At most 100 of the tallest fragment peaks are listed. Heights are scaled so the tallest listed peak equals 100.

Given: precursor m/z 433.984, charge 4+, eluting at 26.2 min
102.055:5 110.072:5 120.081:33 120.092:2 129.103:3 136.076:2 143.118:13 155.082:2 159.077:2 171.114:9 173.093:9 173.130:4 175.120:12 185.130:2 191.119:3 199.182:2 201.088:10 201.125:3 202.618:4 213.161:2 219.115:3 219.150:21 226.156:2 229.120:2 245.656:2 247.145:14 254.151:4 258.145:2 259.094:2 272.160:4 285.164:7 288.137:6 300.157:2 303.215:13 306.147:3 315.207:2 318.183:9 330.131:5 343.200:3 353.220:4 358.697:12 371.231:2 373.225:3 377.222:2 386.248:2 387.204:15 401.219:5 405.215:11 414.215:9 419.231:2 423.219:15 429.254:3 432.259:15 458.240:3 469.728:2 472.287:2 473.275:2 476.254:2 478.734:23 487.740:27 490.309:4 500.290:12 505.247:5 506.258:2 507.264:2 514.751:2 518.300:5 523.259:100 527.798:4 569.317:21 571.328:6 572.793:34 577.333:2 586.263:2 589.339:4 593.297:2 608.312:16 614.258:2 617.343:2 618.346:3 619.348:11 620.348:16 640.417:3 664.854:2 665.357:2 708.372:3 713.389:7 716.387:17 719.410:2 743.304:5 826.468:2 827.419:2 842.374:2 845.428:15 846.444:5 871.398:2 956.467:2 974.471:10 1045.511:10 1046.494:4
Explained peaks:
- 175.12: y1 +R
- 303.22: y2 +K
- 432.26: y3 +E
- 569.32: y4 +H
- 285.16: y4^2
- 716.39: y5 +F
- 358.70: y5^2
- 845.43: y6 +E
- 423.22: y6^2
- 974.47: y7 +E
- 487.74: y7^2
- 1045.51: y8 +A
- 523.26: y8^2
- 572.79: y9^2 +V
- 608.31: y10^2 +A
- 664.85: y11^2 +I
- 708.37: y12^2 +S
- 247.15: b2 +VF
- 318.18: b3 +A
- 405.22: b4 +S
- 518.30: b5 +I
- 589.34: b6 +A
- 827.42: y6-18
- 414.22: y6-18^2
- 956.47: y7-18
- 478.73: y7-18^2
- 514.75: y8-17^2
- 387.20: b4-18
- 500.29: b5-18
- 571.33: b6-18
- 219.15: a2
- 377.22: a4
- 143.12: int. AV-28
- 159.08: int. AS
- 171.11: int. AV
- 173.09: int. AE-28
- 173.13: int. SI-28
- 185.13: int. IA
- 191.12: int. FA-28
- 201.09: int. AE
- 201.13: int. SI
- 219.12: int. FA
- 254.15: int. ASI-18
- 258.15: int. EK
- 259.09: int. EE
- 272.16: int. ASI
- 288.14: int. FAS-18
- 300.16: int. VAE
- 306.15: int. FAS
- 330.13: int. AEE
- 343.20: int. ASIA
- 371.23: int. SIAV
- 419.23: int. FASI
- 102.06: immonium E
- 110.07: immonium H
- 120.08: immonium F
- 665.36: y11^2 13C
Leading candidate: VFASIAVAEEFHEKR - very high, 99%
Calculated monoisotopic mass: 1731.8944 Da; Backbone bonds with an ion: 13 of 14; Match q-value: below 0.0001; Protein: Rubrerythrin (rbr, P24931); Position in protein: 120-134; Taxon: Nitratidesulfovibrio vulgaris; Observed mass: 1731.907 Da; Residues the ladder does not order: V1-F2

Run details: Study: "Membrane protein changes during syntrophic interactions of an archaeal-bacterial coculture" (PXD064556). Species in the dataset: Nitratidesulfovibrio vulgaris str. Hildenborough and Methanococcus maripaludis S2. The sample: material: whole cells; medium: CCMA medium, anaerobic, 37 °C; time: stationary phase. The protease here was trypsin. Acquisition: HCD on Orbitrap Exploris 480.